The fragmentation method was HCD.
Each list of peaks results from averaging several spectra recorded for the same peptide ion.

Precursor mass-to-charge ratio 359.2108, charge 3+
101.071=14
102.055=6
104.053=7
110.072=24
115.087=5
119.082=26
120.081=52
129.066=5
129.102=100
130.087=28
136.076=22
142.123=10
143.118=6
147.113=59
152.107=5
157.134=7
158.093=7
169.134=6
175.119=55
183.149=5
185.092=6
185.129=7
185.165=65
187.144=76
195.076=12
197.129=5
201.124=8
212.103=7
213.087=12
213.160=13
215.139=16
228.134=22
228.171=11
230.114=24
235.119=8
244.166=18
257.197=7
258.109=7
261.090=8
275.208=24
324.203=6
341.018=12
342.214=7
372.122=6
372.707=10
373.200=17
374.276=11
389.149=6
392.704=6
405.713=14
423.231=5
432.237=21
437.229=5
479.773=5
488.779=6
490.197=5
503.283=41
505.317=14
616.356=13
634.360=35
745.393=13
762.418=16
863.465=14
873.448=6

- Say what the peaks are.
  129.102 y1-H2O | 185.165 a2 | 147.113 y1 | 634.360 y5 | 130.087 y1-NH3 | 275.208 y2 | 432.237 y7 2+ | 373.200 y6-NH3 2+ | 762.418 y6 | 505.317 y4 | 101.071 Imm-Q | 863.465 y7 | 213.160 b2 | 745.393 y6-NH3 | 374.276 y3 | 372.707 y6-H2O 2+ | 257.197 y2-H2O | 104.053 Imm-M | 102.055 Imm-E | 389.149 int QEM | 488.779 y8 2+ | 490.197 int TQEM | 479.773 y8-H2O 2+ | 423.231 y7-H2O 2+

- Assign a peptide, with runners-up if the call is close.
  #1 VLTQEMVKK	very strong, 99%

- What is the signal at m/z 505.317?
  The peak at m/z 505.317 is the ion y4, which here means the last 4 residues (MVKK), charge 1+.

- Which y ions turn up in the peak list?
  y1, y2, y3, y4, y5, y6, y7 and y8.

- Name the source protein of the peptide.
  NADP-dependent malic enzyme (maeB, P76558), residues 268 to 276.

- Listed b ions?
  b2.